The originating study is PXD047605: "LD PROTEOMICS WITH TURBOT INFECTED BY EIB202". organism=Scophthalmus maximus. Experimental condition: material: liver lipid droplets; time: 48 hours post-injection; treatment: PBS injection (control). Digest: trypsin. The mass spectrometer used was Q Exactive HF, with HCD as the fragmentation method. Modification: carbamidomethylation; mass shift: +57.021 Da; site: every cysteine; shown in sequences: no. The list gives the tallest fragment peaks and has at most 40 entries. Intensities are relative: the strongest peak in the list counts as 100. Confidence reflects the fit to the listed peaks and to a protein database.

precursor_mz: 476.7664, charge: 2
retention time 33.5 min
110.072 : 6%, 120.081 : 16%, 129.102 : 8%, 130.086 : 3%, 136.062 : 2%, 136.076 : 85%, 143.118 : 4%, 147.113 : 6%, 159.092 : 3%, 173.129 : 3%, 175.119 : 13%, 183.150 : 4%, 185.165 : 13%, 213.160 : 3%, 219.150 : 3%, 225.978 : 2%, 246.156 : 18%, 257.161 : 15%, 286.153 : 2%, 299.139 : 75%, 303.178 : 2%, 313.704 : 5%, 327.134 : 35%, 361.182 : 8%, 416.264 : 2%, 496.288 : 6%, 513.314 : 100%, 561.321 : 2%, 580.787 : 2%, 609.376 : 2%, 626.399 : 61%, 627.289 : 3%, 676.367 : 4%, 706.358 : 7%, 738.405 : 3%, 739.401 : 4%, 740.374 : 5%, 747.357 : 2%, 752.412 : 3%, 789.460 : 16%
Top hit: YYLPLQR (very high)
Molecular formula: C46H69N11O11; Calculated mass: 951.5178 Da; Matched intensity: 76%; Precursor neutral mass: 951.518 Da
Peak assignments:
136.08 → Imm-Y
175.12 → y_1
257.16 → y_4(2+)
286.15 → y_2-NH3
299.14 → a_2
303.18 → y_2
313.70 → y_5(2+)
327.13 → b_2
416.26 → y_3
496.29 → y_4-NH3
513.31 → y_4
609.38 → y_5-NH3
626.40 → y_5
789.46 → y_6